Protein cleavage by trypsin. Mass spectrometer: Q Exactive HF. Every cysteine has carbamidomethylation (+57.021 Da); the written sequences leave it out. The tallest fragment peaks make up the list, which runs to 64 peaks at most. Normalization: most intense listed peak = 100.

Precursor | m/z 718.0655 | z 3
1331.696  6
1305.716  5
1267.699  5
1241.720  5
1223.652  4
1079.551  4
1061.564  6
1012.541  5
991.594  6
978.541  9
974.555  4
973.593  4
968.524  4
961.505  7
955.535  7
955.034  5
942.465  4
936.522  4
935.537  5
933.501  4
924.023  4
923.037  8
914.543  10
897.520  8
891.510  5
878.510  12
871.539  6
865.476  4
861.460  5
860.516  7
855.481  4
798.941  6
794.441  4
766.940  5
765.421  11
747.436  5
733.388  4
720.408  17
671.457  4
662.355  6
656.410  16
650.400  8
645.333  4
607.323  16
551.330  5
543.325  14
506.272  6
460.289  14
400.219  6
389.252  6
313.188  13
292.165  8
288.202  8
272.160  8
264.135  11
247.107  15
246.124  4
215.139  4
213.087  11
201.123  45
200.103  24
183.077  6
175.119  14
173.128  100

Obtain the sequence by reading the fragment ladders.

The neutral mass calculated from the precursor m/z 718.0655 and charge 3+ is 2151.175 Da.

y ladder as read from the C-terminus, with water plus a proton (19.018) as the base:
y1 175.119: +156.101 = R
y2 288.202: +113.083 = L/I
y3 389.252: +101.050 = T
y4 460.289: +71.037 = A
y5 607.323: +147.034 = M(+15.99)
y6 720.408: +113.085 = L/I
y7 891.510: +171.102 = K(+43.01)
y8 978.541: +87.031 = S
What is left from the last y ion to MH+: 1173.64 = an open gap

Starting from a proton (1.007), the b series reads from the N-terminus:
b2 201.123: +200.116 = a gap (could be L/I + S, or T + V, in either order)
b3 272.160: +71.037 = A
b4 400.219: +128.059 = Q
b(n) 933.501: +533.282 = an open gap
b(n) 1061.564: +128.063 = Q

Joining the ladders at b 1061.564 and y 978.541: 113.08 = L/I

That gives [200.116]AQ[533.282]QLSK(+43.01)LM(+15.99)ATLR; these steps do not settle the rest. L = Leu or Ile.

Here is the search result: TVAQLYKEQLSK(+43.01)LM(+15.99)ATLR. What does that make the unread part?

200.116 Da is TV, whose residues add up to 200.116.
533.282 Da is LYKE, whose residues add up to 533.285.
The whole peptide comes to 2151.172 Da, against 2151.175 measured.

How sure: highly likely
Assigned peaks: a2+ (173.128); b2+ (201.123); internal-AQ (200.103); y6+ (720.408); y6-CH4SO+ (656.410); y5+ (607.323); y1+ (175.119); y4+ (460.289); y5-CH4SO+ (543.325); internal-AQL (313.188); y8-CH4SO+ (914.543); y8+ (978.541); b3+ (272.160); internal-YK (292.165); y2+ (288.202); b9+ (1061.564); y3+ (389.252); y11-NH3+ (1331.696); b4+ (400.219); y7+ (891.510); b8+ (933.501); internal-TL (215.139)